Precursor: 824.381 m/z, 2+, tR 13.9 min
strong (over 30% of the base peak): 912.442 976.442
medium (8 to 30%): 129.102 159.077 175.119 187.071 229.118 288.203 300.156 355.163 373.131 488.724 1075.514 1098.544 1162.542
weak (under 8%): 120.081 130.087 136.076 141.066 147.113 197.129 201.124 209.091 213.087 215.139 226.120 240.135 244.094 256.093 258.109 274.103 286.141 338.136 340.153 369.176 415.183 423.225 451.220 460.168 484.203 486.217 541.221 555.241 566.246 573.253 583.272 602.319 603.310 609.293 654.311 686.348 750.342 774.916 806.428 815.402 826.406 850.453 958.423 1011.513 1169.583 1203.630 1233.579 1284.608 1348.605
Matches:
1) GEIDASVPEM[Oxidation]EADLR	99%
Intensity explained: 72%
Backbone bonds with an ion: 10 of 14
Observed mass: 1646.747 Da
Stretches of unproven order: G1-E2, P8-E9, E11-D13
Ion assignments: [(159.077, "a2"), (175.119, "y1"), (187.071, "b2"), (197.129, "internal-VP"), (201.124, "internal-ID-CO"), (229.118, "internal-ID"), (256.093, "internal-DAS-H2O"), (274.103, "internal-DAS"), (288.203, "y2"), (300.156, "b3"), (415.183, "b4"), (486.217, "b5"), (488.724, "y8 2+"), (555.241, "b6-H2O"), (573.253, "b6"), (603.310, "y5"), (654.311, "b7-H2O"), (686.348, "y6-CH4SO"), (750.342, "y6"), (912.442, "y8-CH4SO"), (958.423, "y8-H2O"), (976.442, "y8"), (1011.513, "y9-CH4SO"), (1075.514, "y9"), (1098.544, "y10-CH4SO"), (1162.542, "y10"), (1169.583, "y11-CH4SO"), (1233.579, "y11"), (1284.608, "y12-CH4SO"), (1348.605, "y12")]

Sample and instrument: The proteins had been digested by trypsin. Fragmentation = HCD.